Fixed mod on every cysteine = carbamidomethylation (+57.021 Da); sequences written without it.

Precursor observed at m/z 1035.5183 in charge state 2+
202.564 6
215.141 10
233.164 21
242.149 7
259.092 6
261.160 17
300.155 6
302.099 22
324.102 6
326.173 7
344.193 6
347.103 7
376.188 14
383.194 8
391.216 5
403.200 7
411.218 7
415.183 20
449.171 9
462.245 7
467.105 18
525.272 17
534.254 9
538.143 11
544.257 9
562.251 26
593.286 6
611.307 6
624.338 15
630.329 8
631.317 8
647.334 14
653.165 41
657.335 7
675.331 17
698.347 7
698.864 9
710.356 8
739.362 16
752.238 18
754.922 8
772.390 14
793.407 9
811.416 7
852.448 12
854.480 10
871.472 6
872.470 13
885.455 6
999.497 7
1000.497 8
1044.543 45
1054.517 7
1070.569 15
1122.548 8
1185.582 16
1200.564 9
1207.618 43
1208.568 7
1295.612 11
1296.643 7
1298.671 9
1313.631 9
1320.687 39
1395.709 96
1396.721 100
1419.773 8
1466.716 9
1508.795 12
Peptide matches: {"FLDGELPLDAFIDVYQSK": "very strong"}
Modified residues: none
Monoisotopic mass: 2069.0357 Da
Intensity explained: 51%
Bonds covered: 12 of 17
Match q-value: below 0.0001
Neutral mass: 2069.022 Da
Peak identities: 233.164 is a2 | 261.160 is b2 | 300.155 is GEL internal | 302.099 is DGE internal | 326.173 is PLD internal | 344.193 is y3-H2O | 376.188 is b3 | 415.183 is LDGE internal | 525.272 is y4 | 534.254 is a5 | 562.251 is b5 | 593.286 is y10²⁺ | 624.338 is y5 | 657.335 is b6-H2O | 675.331 is b6 | 739.362 is y6 | 772.390 is b7 | 852.448 is y7 | 885.455 is b8 | 999.497 is y8 | 1000.497 is b9 | 1070.569 is y9 | 1185.582 is y10 | 1298.671 is y11 | 1395.709 is y12 | 1396.721 is y12 M+1 | 1508.795 is y13

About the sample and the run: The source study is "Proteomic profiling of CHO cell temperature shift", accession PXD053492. Sample source (organism): Cricetulus griseus. Conditions of this sample: strain: CHO-K1 (monoclonal antibody producing); material: cells; medium: SFM-II; treatment: 37 °C (no shift). The protein sample was treated with trypsin for digestion. The spectra come from Orbitrap Eclipse, and fragmentation was by HCD.